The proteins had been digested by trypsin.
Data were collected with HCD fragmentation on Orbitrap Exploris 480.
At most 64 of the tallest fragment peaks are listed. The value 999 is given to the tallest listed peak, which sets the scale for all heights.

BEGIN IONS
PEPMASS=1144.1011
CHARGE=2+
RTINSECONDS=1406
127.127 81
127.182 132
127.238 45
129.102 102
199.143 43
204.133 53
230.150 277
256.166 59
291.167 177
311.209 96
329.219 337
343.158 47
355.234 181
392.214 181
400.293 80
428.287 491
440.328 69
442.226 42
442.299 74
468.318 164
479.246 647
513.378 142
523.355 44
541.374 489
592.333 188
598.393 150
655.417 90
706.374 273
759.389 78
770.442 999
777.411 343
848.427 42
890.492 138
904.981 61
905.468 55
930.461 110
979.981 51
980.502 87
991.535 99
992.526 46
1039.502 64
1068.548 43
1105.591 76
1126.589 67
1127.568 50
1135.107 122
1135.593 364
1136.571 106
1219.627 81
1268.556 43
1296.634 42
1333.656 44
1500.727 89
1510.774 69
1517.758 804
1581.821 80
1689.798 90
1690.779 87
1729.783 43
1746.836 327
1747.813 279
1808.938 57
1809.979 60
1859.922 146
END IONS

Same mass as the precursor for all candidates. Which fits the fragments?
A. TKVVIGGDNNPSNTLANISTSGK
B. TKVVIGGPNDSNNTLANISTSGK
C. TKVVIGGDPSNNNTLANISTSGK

Answer: C
Matched fragment ions of the b and y series: 30 for A, 29 for B and 33 for C.

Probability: 99%
Fragment annotation: 129.102 = y1-H2O | 199.143 = int VV | 204.133 = y2 | 230.150 = b2 | 291.167 = y3 | 311.209 = b3-H2O | 329.219 = b3 | 392.214 = y4 | 400.293 = a4 | 428.287 = b4 | 479.246 = y5 | 513.378 = a5 | 523.355 = b5-H2O | 541.374 = b5 | 592.333 = y6 | 598.393 = b6 | 655.417 = b7 | 706.374 = y7 | 759.389 = y15^2+ | 770.442 = b8 | 777.411 = y8 | 848.427 = b17^2+ | 890.492 = y9 | 904.981 = b18^2+ | 930.461 = y19^2+ | 979.981 = y20^2+ | 991.535 = y10 | 1068.548 = b11 | 1105.591 = y11 | 1135.107 = prec-H2O^2+ | 1135.593 = prec-NH3^2+ | 1219.627 = y12 | 1296.634 = b13 | 1333.656 = y13 | 1500.727 = y15-NH3 | 1510.774 = b15 | 1517.758 = y15 | 1581.821 = b16 | 1689.798 = y17 | 1729.783 = y18-NH3 | 1746.836 = y18 | 1808.938 = b18 | 1859.922 = y19